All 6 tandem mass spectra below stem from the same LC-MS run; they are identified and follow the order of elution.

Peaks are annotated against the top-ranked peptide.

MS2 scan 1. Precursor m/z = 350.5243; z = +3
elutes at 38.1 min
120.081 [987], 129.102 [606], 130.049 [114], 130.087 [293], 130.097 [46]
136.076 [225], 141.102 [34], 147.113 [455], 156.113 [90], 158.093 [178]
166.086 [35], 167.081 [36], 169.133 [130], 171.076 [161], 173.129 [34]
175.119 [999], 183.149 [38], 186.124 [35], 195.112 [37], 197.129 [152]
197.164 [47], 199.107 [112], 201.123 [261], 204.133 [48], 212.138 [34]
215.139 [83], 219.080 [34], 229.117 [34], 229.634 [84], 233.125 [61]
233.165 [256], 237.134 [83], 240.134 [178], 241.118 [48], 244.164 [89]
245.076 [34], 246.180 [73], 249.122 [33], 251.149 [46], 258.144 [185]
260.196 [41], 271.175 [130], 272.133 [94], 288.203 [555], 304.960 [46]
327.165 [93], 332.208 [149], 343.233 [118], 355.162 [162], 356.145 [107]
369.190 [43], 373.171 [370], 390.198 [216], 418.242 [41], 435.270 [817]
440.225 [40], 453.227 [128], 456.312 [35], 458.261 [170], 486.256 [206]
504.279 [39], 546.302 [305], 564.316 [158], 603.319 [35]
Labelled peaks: [(175.119, "y1"), (288.203, "y2"), (435.270, "y3"), (564.316, "y4"), (258.144, "b2"), (373.171, "b3"), (486.256, "b4"), (158.093, "y1-NH3"), (271.175, "y2-NH3"), (418.242, "y3-NH3"), (546.302, "y4-H2O"), (240.134, "b2-H2O"), (241.118, "b2-NH3"), (355.162, "b3-H2O"), (356.145, "b3-NH3"), (458.261, "a4"), (201.123, "DI-CO internal"), (229.117, "DI internal"), (245.076, "ED internal"), (120.081, "immonium F")]
Assignment: KEDIEFIR (very high, 99%)
Monoisotopic mass: 1048.5553 Da
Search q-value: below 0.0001
Protein match: Aspartate--tRNA ligase, mitochondrial (Dars2, Q8BIP0)
Residues: 380-387
Measured neutral mass: 1048.551 Da

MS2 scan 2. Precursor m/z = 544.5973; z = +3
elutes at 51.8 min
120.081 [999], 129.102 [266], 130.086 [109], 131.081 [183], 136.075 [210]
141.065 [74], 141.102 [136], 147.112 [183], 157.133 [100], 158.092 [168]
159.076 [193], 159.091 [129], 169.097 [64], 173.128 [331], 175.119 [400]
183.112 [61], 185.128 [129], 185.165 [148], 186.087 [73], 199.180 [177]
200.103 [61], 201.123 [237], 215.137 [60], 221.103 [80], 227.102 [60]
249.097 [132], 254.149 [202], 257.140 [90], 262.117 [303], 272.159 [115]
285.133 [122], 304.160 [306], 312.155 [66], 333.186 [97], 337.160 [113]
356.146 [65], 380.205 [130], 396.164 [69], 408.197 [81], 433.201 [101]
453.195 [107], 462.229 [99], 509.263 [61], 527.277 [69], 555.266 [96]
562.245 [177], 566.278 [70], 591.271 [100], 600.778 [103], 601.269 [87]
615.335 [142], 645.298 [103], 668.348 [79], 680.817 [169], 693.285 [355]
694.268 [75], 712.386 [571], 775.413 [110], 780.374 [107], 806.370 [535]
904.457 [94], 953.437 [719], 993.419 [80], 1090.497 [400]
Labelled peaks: [(175.119, "y1"), (304.160, "y2"), (433.201, "y3"), (562.245, "y4"), (693.285, "y5"), (806.370, "y6"), (953.437, "y7"), (1090.497, "y8"), (645.298, "y10++"), (680.817, "y11++"), (159.076, "b2"), (272.159, "b3"), (158.092, "y1-NH3"), (600.778, "y9-H2O++"), (601.269, "y9-NH3++"), (141.065, "b2-H2O"), (254.149, "b3-H2O"), (131.081, "a2"), (157.133, "LA-CO internal"), (173.128, "SL-CO internal"), (183.112, "SL-H2O internal"), (185.128, "LA internal"), (200.103, "AQ internal"), (201.123, "SL internal"), (257.140, "HF-CO internal"), (285.133, "HF internal"), (337.160, "AQH internal"), (408.197, "AAQH internal"), (120.081, "immonium F")]
Assignment: ASLAAQHFLMEEER (very high, 99%)
Monoisotopic mass: 1630.7773 Da
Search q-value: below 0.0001
Protein match: Deuterosome assembly protein 1 (Deup1, Q7M6Y5)
Residues: 552-565
Measured neutral mass: 1630.770 Da

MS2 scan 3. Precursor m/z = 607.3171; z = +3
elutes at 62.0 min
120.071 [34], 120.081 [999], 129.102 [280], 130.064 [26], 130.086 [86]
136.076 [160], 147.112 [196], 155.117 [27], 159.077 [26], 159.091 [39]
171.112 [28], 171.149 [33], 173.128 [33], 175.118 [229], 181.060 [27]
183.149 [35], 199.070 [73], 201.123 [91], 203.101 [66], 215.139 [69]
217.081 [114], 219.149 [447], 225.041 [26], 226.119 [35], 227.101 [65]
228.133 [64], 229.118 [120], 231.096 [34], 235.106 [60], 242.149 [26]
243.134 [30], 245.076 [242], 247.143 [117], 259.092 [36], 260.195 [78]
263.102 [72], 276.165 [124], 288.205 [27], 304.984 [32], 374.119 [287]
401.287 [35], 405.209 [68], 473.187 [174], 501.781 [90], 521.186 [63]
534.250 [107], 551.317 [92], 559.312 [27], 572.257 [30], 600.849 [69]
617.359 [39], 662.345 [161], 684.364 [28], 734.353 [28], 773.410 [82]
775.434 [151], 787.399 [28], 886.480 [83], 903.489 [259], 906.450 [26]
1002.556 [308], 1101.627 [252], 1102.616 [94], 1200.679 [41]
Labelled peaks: [(175.118, "y1"), (276.165, "y2"), (405.209, "y3"), (534.250, "y4"), (662.345, "y5"), (775.434, "y6"), (903.489, "y7"), (1002.556, "y8"), (501.781, "y8++"), (1101.627, "y9"), (551.317, "y9++"), (1200.679, "y10"), (600.849, "y10++"), (787.399, "y13++"), (247.143, "b2"), (219.149, "a2"), (201.123, "EV-CO internal"), (203.101, "ET-CO internal"), (217.081, "DE-CO internal"), (228.133, "VQ internal"), (229.118, "EV internal"), (231.096, "ET internal"), (235.106, "FD-CO internal"), (242.149, "QI internal"), (245.076, "DE internal"), (259.092, "EE internal"), (263.102, "FD internal"), (374.119, "DEE internal"), (473.187, "DEEV internal"), (521.186, "FDEE internal"), (120.081, "immonium F")]
Assignment: VFDEEVVVQIKEETR (very high, 99%)
Monoisotopic mass: 1818.9363 Da
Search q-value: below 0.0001
Protein match: Radial spoke head protein 9 homolog (Rsph9, Q9D9V4)
Residues: 125-139
Measured neutral mass: 1818.929 Da

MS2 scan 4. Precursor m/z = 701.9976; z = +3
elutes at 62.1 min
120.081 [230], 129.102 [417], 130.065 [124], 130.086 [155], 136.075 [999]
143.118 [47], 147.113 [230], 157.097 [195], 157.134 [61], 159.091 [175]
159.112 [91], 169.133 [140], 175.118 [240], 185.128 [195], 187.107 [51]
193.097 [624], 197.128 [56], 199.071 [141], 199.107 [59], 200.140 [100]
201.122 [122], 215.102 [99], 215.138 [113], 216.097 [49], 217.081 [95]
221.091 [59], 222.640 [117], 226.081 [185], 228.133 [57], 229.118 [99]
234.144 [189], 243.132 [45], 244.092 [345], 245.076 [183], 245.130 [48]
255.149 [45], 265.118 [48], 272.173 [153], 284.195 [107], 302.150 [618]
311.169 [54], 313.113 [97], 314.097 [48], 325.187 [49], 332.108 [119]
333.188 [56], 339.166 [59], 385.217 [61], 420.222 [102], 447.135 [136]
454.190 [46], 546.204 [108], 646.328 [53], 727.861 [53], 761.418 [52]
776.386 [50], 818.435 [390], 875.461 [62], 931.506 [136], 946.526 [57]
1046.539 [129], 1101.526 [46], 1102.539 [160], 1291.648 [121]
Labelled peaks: [(147.113, "y1"), (234.144, "y2"), (420.222, "y3"), (761.418, "y6"), (946.526, "y8"), (1291.648, "y11"), (646.328, "y11++"), (727.861, "y12++"), (221.091, "b2"), (129.102, "y1-H2O"), (130.086, "y1-NH3"), (193.097, "a2"), (136.075, "immonium Y"), (159.091, "immonium W")]
Assignment: GYNESVYTEDGKLDIWSK (high, 90%)
Monoisotopic mass: 2102.9797 Da
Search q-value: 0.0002
Protein match: Mediator of RNA polymerase II transcription subunit 27 (Med27, Q9DB40)
Residues: 216-233
Measured neutral mass: 2102.971 Da

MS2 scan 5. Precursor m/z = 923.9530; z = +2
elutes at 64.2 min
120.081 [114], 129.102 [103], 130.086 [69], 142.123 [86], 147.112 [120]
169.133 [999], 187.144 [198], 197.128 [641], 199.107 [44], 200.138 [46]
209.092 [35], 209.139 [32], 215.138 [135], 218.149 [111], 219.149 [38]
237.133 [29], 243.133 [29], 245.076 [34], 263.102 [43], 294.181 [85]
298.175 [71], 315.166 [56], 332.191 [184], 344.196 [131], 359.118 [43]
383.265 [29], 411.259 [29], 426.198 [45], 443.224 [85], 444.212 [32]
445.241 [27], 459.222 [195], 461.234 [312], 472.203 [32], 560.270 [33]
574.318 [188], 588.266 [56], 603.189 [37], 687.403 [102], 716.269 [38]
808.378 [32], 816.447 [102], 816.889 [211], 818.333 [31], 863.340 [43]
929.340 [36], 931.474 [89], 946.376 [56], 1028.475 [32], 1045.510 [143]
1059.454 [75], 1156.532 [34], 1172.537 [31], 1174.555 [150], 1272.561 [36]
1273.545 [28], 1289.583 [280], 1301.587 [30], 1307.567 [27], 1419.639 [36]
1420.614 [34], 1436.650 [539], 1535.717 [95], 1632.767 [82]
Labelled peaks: [(147.112, "y1"), (218.149, "y2"), (332.191, "y3"), (461.234, "y4"), (574.318, "y5"), (687.403, "y6"), (816.447, "y7"), (931.474, "y8"), (1045.510, "y9"), (1174.555, "y10"), (1289.583, "y11"), (1436.650, "y12"), (1535.717, "y13"), (1632.767, "y14"), (816.889, "y14++"), (215.138, "b2"), (411.259, "b4"), (129.102, "y1-H2O"), (130.086, "y1-NH3"), (200.138, "y2-H2O"), (315.166, "y3-NH3"), (443.224, "y4-H2O"), (444.212, "y4-NH3"), (1272.561, "y11-NH3"), (808.378, "y14-NH3++"), (197.128, "b2-H2O"), (294.181, "b3-H2O"), (187.144, "a2"), (383.265, "a4"), (199.107, "TP internal"), (243.133, "EL internal"), (245.076, "DE internal"), (263.102, "FD internal"), (298.175, "TPV internal"), (344.196, "PVF internal"), (359.118, "DEN internal"), (445.241, "TPVF internal"), (459.222, "PVFD internal"), (472.203, "NDEL internal"), (588.266, "PVFDE internal"), (120.081, "immonium F")]
Assignment: ITPVFDENDELIENAK (very high, 99%)
Monoisotopic mass: 1845.8996 Da
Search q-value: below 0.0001
Protein match: Dynein axonemal heavy chain 12 (Dnah12, Q3V0Q1)
Residues: 583-598
Measured neutral mass: 1845.891 Da

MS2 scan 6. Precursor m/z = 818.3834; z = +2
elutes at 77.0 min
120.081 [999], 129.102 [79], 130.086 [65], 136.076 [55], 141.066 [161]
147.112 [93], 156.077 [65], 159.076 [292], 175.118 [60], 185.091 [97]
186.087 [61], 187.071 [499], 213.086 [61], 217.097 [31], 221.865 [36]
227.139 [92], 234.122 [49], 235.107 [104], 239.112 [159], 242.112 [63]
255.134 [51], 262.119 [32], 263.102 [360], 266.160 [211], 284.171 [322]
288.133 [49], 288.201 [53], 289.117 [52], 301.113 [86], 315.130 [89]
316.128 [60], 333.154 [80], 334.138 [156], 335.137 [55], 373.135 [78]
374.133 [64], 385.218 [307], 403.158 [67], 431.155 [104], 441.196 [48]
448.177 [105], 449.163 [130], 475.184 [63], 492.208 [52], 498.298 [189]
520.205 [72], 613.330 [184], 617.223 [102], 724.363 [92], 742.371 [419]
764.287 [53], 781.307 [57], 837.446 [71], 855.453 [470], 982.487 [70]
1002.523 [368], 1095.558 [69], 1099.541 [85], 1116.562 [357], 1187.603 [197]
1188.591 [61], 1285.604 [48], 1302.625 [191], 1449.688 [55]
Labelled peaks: [(147.112, "y1"), (284.171, "y2"), (385.218, "y3"), (498.298, "y4"), (613.330, "y5"), (742.371, "y6"), (855.453, "y7"), (1002.523, "y8"), (1116.562, "y9"), (1187.603, "y10"), (1302.625, "y11"), (1449.688, "y12"), (187.071, "b2"), (334.138, "b3"), (449.163, "b4"), (520.205, "b5"), (781.307, "b7"), (129.102, "y1-H2O"), (130.086, "y1-NH3"), (266.160, "y2-H2O"), (724.363, "y6-H2O"), (837.446, "y7-H2O"), (1099.541, "y9-NH3"), (1285.604, "y11-NH3"), (316.128, "b3-H2O"), (431.155, "b4-H2O"), (617.223, "b6-NH3"), (764.287, "b7-NH3"), (159.076, "a2"), (492.208, "a5"), (186.087, "AN internal"), (234.122, "NF-CO internal"), (235.107, "FD-CO internal"), (239.112, "TH internal"), (262.119, "NF internal"), (263.102, "FD internal"), (301.113, "DAN internal"), (333.154, "ANF internal"), (120.081, "immonium F")]
Assignment: GEFDANFIEDLTHK (very high, 99%)
Monoisotopic mass: 1634.7577 Da
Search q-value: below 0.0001
Protein match: Centrosomal protein CCDC61 (Ccdc61, Q3UJV1)
Residues: 44-57
Measured neutral mass: 1634.752 Da

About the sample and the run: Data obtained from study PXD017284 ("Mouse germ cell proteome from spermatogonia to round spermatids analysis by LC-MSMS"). Sample origin: Mus musculus. The sample: material: male germ cells; time: round spermatids; fraction: fraction 1. For digestion, trypsin was used. Precursors were fragmented using HCD; instrument: Q Exactive HF.